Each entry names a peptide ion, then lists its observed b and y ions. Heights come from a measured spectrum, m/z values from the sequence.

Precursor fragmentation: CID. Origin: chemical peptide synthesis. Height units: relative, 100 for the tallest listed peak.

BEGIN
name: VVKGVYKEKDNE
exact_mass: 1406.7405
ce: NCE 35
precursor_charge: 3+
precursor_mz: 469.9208
m/z I Ion
148.060 1.0 y1
199.144 6.0 b2
262.103 2.0 y2
323.700 1.0 b6^2
377.130 1.0 y3
381.685 2.0 y6^2
384.261 1.0 b4
387.747 2.0 b7^2
452.269 11.0 b8^2
463.217 3.0 y7^2
483.329 2.0 b5
505.225 1.0 y4
516.316 2.0 b9^2
541.262 15.0 y9^2
573.830 5.0 b10^2
605.309 100.0 y10^2
630.851 10.0 b11^2
634.268 7.0 y5
646.392 7.0 b6
654.843 28.0 y11^2
END

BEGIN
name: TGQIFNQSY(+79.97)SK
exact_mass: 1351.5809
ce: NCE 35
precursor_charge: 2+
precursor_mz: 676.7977
m/z I Ion
234.145 6.0 y2
287.135 24.0 b3
400.219 17.0 b4
477.174 17.0 y3
533.734 2.0 y8^2
547.287 15.0 b5
564.207 25.0 y4
597.763 13.0 y9^2
626.274 6.0 y10^2
661.330 5.0 b6
692.265 3.0 y5
789.389 11.0 b7
806.308 60.0 y6
876.421 4.0 b8
953.376 100.0 y7
1066.460 43.0 y8
1119.451 9.0 b9
1206.483 2.0 b10
END

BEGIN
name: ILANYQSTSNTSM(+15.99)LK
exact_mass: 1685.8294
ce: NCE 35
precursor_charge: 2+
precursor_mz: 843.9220
m/z I Ion
260.197 4.0 y2
298.213 2.0 b3
407.232 11.0 y3
412.255 4.0 b4
449.221 1.0 y8^2
492.737 1.0 y9^2
494.264 23.0 y4
556.766 2.0 y10^2
575.319 19.0 b5
595.312 20.0 y5
638.298 7.0 y11^2
695.319 14.0 y12^2
703.377 20.0 b6
709.355 22.0 y6
730.838 35.0 y13^2
787.380 8.0 y14^2
790.409 9.0 b7
796.387 41.0 y7
891.457 5.0 b8
897.435 34.0 y8
978.489 4.0 b9
984.467 100.0 y9
1092.532 10.0 b10
1112.525 61.0 y10
1193.580 11.0 b11
1275.589 28.0 y11
1280.612 4.0 b12
1389.631 20.0 y12
1427.647 8.0 b13
1460.669 16.0 y13
1540.731 11.0 b14
END

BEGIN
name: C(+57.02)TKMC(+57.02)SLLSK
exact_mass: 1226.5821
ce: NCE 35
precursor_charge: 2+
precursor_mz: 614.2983
m/z I Ion
234.145 38.3 y2
262.086 12.8 b2
274.176 10.6 y5^2
347.229 17.0 y3
354.191 2.1 y6^2
390.181 8.5 b3
441.188 2.1 b7^2
460.313 8.5 y4
483.759 40.4 y8^2
497.730 2.1 b8^2
521.221 17.0 b4
534.283 14.9 y9^2
541.246 6.4 b9^2
547.345 19.2 y5
681.252 8.5 b5
707.376 57.5 y6
768.284 4.3 b6
838.416 100.0 y7
881.368 23.4 b7
966.511 53.2 y8
994.452 42.6 b8
1067.559 2.1 y9
1081.484 21.3 b9
END

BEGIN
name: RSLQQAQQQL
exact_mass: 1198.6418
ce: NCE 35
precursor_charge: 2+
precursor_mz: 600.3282
m/z I Ion
260.160 9.0 y2
342.693 1.0 b6^2
357.224 6.0 b3
388.219 10.0 y3
406.722 3.0 b7^2
470.752 16.0 b8^2
485.283 19.0 b4
516.278 9.0 y4
534.781 100.0 b9^2
587.315 9.0 y5
613.342 18.0 b5
684.379 24.0 b6
715.373 10.0 y6
812.437 39.0 b7
843.432 4.0 y7
940.496 30.0 b8
END

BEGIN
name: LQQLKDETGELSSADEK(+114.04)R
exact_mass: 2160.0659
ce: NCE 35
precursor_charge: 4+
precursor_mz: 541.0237
m/z I Ion
175.119 2.0 y1
209.132 2.0 y2^2
242.150 17.0 b2
244.793 1.0 y5^3
273.653 2.0 y3^2
302.814 2.0 y7^3
331.167 5.0 y4^2
363.711 3.0 b6^2
366.685 6.0 y5^2
370.208 6.0 b3
402.530 2.0 y10^3
410.201 9.0 y6^2
417.257 10.0 y2
428.232 5.0 b7^2
436.213 6.0 y11^3
453.717 10.0 y7^2
478.756 7.0 b8^2
483.293 6.0 b4
507.267 2.0 b9^2
510.259 13.0 y8^2
517.569 2.0 y13^3
546.299 5.0 y3
560.267 5.0 y14^3
571.788 7.0 b10^2
574.781 4.0 y9^2
597.962 18.0 y15^3
603.291 27.0 y10^2
611.388 2.0 b5
640.648 100.0 y16^3
653.815 18.0 y11^2
661.326 24.0 y4
662.992 6.0 b17^3
671.846 9.0 b12^2
683.335 13.0 y17^3
715.362 2.0 b13^2
718.337 4.0 y12^2
726.414 2.0 b6
732.363 10.0 y5
775.850 3.0 y13^2
808.394 3.0 b15^2
819.396 6.0 y6
855.457 3.0 b7
872.915 3.0 b16^2
906.428 5.0 y7
1142.569 1.0 b10
END

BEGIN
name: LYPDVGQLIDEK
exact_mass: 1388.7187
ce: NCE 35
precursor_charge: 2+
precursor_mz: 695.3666
m/z I Ion
276.155 2.0 y2
277.155 3.0 b2
391.182 2.0 y3
557.293 100.0 y10^2
588.303 2.0 b5
638.825 1.0 y11^2
802.430 4.0 y7
901.499 2.0 y8
999.551 2.0 b9
1113.579 17.0 y10
1114.578 9.0 b10
END

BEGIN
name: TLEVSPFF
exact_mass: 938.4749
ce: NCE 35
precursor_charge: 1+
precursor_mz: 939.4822
m/z I Ion
313.155 9.0 y2
344.182 3.0 b3
410.207 100.0 y3
443.250 4.0 b4
497.239 55.0 y4
530.282 32.0 b5
596.308 15.0 y5
627.335 6.0 b6
725.350 12.0 y6
774.403 35.0 b7
END